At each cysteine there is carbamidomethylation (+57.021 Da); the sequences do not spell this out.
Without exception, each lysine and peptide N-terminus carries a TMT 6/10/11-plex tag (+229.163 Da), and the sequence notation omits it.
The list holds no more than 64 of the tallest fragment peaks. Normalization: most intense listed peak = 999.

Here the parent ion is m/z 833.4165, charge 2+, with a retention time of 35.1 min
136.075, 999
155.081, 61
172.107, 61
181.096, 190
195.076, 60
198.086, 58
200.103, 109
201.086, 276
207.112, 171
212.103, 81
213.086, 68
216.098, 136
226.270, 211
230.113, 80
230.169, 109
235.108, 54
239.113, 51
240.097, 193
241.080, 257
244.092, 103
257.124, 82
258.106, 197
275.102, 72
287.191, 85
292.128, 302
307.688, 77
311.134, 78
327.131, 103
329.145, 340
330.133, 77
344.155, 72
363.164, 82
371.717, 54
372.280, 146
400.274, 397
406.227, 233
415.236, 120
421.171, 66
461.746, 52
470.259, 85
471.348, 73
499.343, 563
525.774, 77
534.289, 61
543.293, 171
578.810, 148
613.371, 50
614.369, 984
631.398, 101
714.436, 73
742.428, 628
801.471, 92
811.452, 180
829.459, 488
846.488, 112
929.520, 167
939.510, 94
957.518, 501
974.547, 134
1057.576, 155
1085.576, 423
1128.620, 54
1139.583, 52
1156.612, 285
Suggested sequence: GIVDQSQQAYQEA, near certain, 99%
Modified residues: only the fixed ones
Precursor mass error: -1.5 ppm
Explained intensity: 75%
Bond coverage: 9 of 12
Species: Homo sapiens
Precursor neutral mass: 1664.818 Da
Assigned peaks:
| m/z | ion |
|---|---|
| 136.075 | imm. Y |
| 172.107 | internal QA-CO |
| 198.086 | internal QS-H2O |
| 200.103 | internal QA |
| 201.086 | y2-H2O |
| 207.112 | internal AY-CO |
| 216.098 | internal QS |
| 230.113 | internal QE-CO |
| 230.169 | tag ion |
| 235.108 | internal AY |
| 240.097 | internal QE-H2O |
| 244.092 | internal DQ |
| 257.124 | internal QQ |
| 258.106 | internal QE |
| 287.191 | b1 |
| 292.128 | internal YQ |
| 329.145 | y3-H2O |
| 344.155 | internal QSQ |
| 363.164 | internal QAY |
| 372.280 | a2 |
| 400.274 | b2 |
| 421.171 | internal YQE |
| 471.348 | a3 |
| 499.343 | b3 |
| 614.369 | b4 |
| 714.436 | a5 |
| 742.428 | b5 |
| 811.452 | b6-H2O |
| 829.459 | b6 |
| 929.520 | a7 |
| 939.510 | b7-H2O |
| 957.518 | b7 |
| 1057.576 | a8 |
| 1085.576 | b8 |
| 1128.620 | a9 |
| 1139.583 | b9-NH3 |
| 1156.612 | b9 |

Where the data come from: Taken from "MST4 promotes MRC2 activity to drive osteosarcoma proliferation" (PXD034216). The sample was sourced from Homo sapiens. Sample details: strain: SaOS-2; material: osteosarcoma cells; tmt mix: MST4 overexpression and empty vector control, three replicates each. Peptides were produced with trypsin as the protease. Acquisition details: instrument Orbitrap Fusion, fragmentation HCD.